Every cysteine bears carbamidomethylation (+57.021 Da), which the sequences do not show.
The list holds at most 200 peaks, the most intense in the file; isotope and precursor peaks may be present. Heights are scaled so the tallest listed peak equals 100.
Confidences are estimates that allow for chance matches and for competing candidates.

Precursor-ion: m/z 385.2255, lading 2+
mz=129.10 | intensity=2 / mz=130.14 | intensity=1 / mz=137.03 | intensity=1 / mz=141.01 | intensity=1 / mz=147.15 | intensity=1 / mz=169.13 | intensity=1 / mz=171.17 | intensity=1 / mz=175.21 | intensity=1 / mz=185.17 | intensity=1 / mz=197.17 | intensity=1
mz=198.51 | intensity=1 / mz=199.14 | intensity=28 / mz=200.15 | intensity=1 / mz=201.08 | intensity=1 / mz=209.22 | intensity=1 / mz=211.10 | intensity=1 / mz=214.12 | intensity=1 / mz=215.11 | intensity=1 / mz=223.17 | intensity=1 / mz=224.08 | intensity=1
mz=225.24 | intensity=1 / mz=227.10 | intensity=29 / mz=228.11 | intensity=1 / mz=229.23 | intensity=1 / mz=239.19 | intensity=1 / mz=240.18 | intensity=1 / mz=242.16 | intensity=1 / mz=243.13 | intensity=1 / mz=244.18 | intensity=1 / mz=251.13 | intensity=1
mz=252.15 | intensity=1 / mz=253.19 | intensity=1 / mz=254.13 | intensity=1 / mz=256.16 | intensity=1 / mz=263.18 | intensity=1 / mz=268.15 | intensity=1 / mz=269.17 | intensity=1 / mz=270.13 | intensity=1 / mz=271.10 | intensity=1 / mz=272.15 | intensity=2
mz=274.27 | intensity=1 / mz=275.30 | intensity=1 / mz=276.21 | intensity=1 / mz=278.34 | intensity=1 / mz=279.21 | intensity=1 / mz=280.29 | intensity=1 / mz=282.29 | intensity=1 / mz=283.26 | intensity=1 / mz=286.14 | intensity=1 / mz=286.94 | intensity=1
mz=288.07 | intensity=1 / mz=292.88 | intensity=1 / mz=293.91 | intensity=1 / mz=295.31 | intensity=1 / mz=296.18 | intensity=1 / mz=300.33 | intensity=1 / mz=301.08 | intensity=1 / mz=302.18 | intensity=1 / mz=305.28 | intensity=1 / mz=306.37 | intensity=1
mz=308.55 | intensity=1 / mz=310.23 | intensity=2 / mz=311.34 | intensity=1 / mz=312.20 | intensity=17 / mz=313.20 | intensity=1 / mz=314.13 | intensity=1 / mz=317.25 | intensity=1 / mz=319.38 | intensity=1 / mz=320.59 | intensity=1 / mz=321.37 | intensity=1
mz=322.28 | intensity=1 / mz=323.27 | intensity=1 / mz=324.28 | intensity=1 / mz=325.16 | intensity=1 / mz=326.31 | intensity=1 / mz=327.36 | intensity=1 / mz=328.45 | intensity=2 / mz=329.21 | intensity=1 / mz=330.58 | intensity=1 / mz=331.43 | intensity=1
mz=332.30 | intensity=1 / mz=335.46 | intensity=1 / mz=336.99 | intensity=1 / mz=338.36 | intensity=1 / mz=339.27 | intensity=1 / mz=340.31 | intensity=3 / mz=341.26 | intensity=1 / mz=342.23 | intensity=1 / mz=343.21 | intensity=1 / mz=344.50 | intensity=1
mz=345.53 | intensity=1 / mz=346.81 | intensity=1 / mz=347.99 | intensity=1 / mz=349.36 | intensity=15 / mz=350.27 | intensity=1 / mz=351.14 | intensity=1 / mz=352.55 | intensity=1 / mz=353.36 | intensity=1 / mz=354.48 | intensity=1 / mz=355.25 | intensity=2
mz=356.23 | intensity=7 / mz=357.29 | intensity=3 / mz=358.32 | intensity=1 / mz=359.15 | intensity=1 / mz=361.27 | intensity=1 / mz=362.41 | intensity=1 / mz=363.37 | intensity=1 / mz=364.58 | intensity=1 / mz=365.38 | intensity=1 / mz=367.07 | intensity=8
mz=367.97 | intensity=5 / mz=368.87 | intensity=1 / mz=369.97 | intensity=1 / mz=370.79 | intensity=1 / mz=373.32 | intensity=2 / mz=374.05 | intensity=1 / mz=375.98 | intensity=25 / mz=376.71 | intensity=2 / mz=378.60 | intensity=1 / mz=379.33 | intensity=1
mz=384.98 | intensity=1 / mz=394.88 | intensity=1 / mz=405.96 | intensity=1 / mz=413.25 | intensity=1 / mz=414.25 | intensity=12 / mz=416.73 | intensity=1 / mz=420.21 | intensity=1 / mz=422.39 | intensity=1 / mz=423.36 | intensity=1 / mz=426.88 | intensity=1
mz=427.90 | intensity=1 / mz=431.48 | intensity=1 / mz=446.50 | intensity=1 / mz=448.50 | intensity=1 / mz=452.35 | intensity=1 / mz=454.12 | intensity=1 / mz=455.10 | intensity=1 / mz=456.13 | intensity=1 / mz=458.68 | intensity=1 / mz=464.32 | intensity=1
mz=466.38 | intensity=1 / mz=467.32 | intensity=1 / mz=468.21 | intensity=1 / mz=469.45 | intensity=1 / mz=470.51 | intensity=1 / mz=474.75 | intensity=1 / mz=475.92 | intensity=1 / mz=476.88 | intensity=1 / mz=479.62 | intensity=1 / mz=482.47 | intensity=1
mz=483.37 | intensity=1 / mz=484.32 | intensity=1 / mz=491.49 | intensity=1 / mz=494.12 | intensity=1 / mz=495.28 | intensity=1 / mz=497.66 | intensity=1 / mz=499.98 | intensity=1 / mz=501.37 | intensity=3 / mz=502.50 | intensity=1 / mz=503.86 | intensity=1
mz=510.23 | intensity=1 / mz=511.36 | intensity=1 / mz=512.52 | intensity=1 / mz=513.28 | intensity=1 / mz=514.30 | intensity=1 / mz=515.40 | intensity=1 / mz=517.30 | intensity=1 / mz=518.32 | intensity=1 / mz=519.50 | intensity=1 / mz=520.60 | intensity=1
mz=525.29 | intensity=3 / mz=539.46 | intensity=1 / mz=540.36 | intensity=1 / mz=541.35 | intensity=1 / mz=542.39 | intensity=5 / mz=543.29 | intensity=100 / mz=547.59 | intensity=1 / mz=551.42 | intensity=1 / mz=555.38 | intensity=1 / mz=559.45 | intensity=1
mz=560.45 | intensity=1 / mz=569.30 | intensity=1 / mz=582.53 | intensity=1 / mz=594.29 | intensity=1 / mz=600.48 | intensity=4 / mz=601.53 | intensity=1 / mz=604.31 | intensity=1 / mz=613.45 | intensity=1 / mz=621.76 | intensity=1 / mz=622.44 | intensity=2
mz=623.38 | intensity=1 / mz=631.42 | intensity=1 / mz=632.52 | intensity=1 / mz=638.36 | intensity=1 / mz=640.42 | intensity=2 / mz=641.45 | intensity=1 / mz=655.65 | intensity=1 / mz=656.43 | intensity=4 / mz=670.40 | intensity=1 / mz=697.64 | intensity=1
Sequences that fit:
1. IIEGTAR(+10) | 0.95
PTMs: a heavy SILAC label on R7
Intensity explained: 53%
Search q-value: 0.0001
Protein match: Large ribosomal subunit protein uL11 (rplK, P0A0F1)
Organism: Staphylococcus aureus
Residues the ladder does not order: G4-R7
Peak labels: 199.14 (a2), 227.10 (b2), 340.31 (y3-NH3), 356.23 (b3), 375.98 (parent-H2O(2+)), 414.25 (y4), 525.29 (y5-H2O), 543.29 (y5), 656.43 (y6)

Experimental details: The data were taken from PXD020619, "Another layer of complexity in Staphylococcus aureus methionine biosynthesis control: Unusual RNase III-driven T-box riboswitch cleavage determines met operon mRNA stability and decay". The sample under study is from Staphylococcus aureus subsp. aureus str. Newman. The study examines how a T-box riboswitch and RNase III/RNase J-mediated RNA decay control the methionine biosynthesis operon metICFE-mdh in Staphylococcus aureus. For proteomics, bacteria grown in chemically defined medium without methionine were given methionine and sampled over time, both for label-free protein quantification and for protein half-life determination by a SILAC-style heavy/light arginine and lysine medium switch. The protein sample was treated with trypsin for digestion. Ion dissociation was performed by CID. Fragment m/z values are accurate only to about 0.5.